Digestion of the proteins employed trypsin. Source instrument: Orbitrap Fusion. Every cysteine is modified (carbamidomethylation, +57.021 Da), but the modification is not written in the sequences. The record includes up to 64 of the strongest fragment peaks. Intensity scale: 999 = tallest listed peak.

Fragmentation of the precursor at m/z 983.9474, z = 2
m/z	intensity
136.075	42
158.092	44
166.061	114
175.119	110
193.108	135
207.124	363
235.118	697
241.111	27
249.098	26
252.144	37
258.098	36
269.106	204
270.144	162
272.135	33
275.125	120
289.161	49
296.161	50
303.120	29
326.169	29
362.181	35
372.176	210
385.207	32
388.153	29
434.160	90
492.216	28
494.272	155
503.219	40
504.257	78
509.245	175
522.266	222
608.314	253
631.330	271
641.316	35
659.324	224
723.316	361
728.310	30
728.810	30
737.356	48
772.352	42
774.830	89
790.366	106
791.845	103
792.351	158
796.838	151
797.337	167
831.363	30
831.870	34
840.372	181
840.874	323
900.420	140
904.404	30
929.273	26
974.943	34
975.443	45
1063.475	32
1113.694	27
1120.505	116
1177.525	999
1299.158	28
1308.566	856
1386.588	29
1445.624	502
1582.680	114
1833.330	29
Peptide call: SSLPHHMGGYYEVGYGGR
Posterior probability: 99%
Formula: C87H123N25O26S
Theoretical neutral mass: 1965.8792 Da
Mass error: +0.5 ppm
Intensity explained: 87%
Bonds covered: 13 of 17
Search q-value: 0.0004
Observed mass: 1965.880 Da
Order not shown by the fragments: S1-L3, G14-Y15
Ions assigned: 175.119 y1 +R; 289.161 y3 +GG; 509.245 y5 +GY; 608.314 y6 +V; 737.356 y7 +E; 900.420 y8 +Y; 1063.475 y9 +Y; 1120.505 y10 +G; 1177.525 y11 +G; 1308.566 y12 +M; 1445.624 y13 +H; 723.316 y13²⁺; 1582.680 y14 +H; 791.845 y14²⁺; 840.372 y15²⁺ +P; 385.207 b4; 522.266 b5 +H; 659.324 b6 +H; 790.366 b7 +M; 904.404 b9 +GG; 158.092 y1-NH3; 272.135 y3-NH3; 492.216 y5-NH3; 831.363 y15-H2O²⁺; 270.144 b3-H2O; 504.257 b5-H2O; 641.316 b6-H2O; 772.352 b7-H2O; 494.272 a5; 631.330 a6; 974.943 precursor-H2O²⁺; 207.124 internal PH-CO; 235.118 internal PH; 241.111 internal HM-CO; 269.106 internal HM; 275.125 internal HH; 372.176 internal PHH; 503.219 internal PHHM; 136.075 Imm-Y; 792.351 y14²⁺ M+1; 831.870 y15-H2O²⁺ M+1; 840.874 y15²⁺ M+1; 975.443 precursor-H2O²⁺ M+1